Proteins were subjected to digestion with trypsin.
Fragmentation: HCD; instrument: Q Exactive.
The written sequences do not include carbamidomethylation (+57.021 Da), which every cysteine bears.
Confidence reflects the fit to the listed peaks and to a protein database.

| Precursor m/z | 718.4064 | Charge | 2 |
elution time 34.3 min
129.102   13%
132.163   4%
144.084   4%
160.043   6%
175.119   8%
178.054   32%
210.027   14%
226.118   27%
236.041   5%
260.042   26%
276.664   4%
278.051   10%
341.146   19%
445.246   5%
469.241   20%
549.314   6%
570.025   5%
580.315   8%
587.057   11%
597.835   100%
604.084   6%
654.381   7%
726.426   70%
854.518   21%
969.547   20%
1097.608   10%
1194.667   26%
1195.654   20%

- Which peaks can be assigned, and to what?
  597.835: y11(2+)
726.426: y7
226.118: int. PQ
1194.667: y11
854.518: y8
969.547: y9
469.241: int. PQDK
341.146: int. PQD
1097.608: y10
175.119: y1
654.381: y12(2+)
549.314: y10(2+)
445.246: y4

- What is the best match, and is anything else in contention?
  AGIPQDKPALGVNR (99%)